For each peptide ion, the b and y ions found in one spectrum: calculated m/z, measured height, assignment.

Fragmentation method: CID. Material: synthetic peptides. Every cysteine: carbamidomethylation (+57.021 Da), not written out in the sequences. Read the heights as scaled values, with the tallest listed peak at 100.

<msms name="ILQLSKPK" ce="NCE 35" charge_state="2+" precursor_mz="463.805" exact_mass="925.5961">
<mzs>147.113 227.175 230.150 244.166 342.226 350.721 355.234 372.261 390.753 407.263 459.293 468.318 555.350 572.377 683.445 700.435 780.498 813.519</mzs>
<intensities>1 29 1 24 55 29 34 10 1 33 8 1 9 55 20 100 1 7</intensities>
<label>"y1" "b2" "y4²⁺" "y2" "b6²⁺" "y6²⁺" "b3" "y3" "b7²⁺" "y7²⁺" "y4" "b4" "b5" "y5" "b6" "y6" "b7" "y7"</label>
</msms>

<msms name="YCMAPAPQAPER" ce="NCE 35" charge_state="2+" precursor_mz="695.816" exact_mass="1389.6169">
<mzs>304.162 324.101 349.185 401.214 433.230 455.142 468.749 472.251 526.179 534.269 600.310 614.284 623.232 697.363 768.400 791.321 865.453 919.380 936.490 990.417 1067.530 1087.470 1216.513 1227.561</mzs>
<intensities>1 13 1 7 1 16 1 4 31 1 1 2 1 1 2 1 100 3 17 7 18 1 1 1</intensities>
<label>"y2" "b2" "y6²⁺" "y3" "y8²⁺" "b3" "y9²⁺" "y4" "b4" "y10²⁺" "y5" "y11²⁺" "b5" "y6" "y7" "b7" "y8" "b8" "y9" "b9" "y10" "b10" "b11" "y11"</label>
</msms>

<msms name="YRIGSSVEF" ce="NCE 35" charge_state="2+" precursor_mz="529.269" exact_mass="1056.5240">
<mzs>166.086 289.158 295.129 320.172 382.208 394.197 433.256 446.730 481.229 490.277 568.261 577.309 625.283 664.341 738.367 763.410 892.452 894.468</mzs>
<intensities>28 1 21 14 8 2 13 68 5 5 1 8 3 6 20 100 87 3</intensities>
<label>"y1" "b5²⁺" "y2" "b2" "b7²⁺" "y3" "b3" "b8²⁺" "y4" "b4" "y5" "b5" "y6" "b6" "y7" "b7" "b8" "y8"</label>
</msms>

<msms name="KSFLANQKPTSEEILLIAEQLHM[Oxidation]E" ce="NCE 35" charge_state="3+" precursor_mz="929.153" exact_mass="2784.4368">
<mzs>295.096 331.187 337.152 363.203 395.216 401.674 432.155 459.264 476.287 545.239 547.324 550.276 558.314 661.367 663.360 666.351 673.297 787.415 789.425 792.403 802.340 835.919 843.957 873.377 886.443 900.499 917.520 934.969 957.041 986.461 992.559 1014.573 1057.081 1099.545 1115.621 1121.110 1155.586 1177.652 1202.653 1212.629 1246.181 1285.662 1319.699 1325.713 1329.178 1331.695 1454.756 1460.738 1573.822 1670.831 1686.906 1799.990 1868.931</mzs>
<intensities>2 1 1 1 2 2 25 5 5 18 7 1 4 5 3 4 12 15 24 13 42 24 47 62 27 94 15 1 100 40 48 5 41 24 5 40 10 62 5 15 31 2 6 5 18 4 2 1 1 1 1 1 1</intensities>
<label>"y2" "b6²⁺" "y5²⁺" "b3" "b7²⁺" "y6²⁺" "y3" "b8²⁺" "b4" "y4" "b5" "y9²⁺" "b10²⁺" "b6" "y11²⁺" "b12²⁺" "y5" "b14²⁺" "b7" "y13²⁺" "y6" "y14²⁺" "b15²⁺" "y7" "y15²⁺" "b16²⁺" "b8" "y16²⁺" "b17²⁺" "y8" "b18²⁺" "b9" "b19²⁺" "y9" "b10" "b20²⁺" "y20²⁺" "b21²⁺" "b11" "y10" "b22²⁺" "y22²⁺" "b23²⁺" "y11" "y23²⁺" "b12" "y12" "b13" "b14" "y14" "b15" "b16" "y16"</label>
</msms>

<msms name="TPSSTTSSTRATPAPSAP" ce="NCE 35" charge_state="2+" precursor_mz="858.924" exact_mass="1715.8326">
<mzs>371.193 373.172 434.238 442.230 474.219 528.278 539.262 539.282 575.267 589.786 638.312 640.330 662.299 673.831 711.367 716.357 722.357 749.331 759.873 765.873 801.392 808.400 850.379 867.468 968.516 1006.480 1055.548 1077.517 1142.580 1178.565 1243.628 1275.618 1344.675 1346.655 1431.707 1518.740 1530.740 1601.777</mzs>
<intensities>18 1 1 1 1 1 25 25 2 1 1 4 1 5 2 1 2 2 2 10 100 3 9 3 3 5 5 11 9 70 7 1 3 43 3 1 1 1</intensities>
<label>"y4" "b4" "y9²⁺" "y5" "b5" "y11²⁺" "b11²⁺" "y6" "b6" "b12²⁺" "b13²⁺" "y7" "b7" "b14²⁺" "y8" "y15²⁺" "b15²⁺" "b8" "y16²⁺" "b16²⁺" "b17²⁺" "y17²⁺" "b9" "y9" "y10" "b10" "y11" "b11" "y12" "b12" "y13" "b13" "y14" "b14" "y15" "y16" "b16" "b17"</label>
</msms>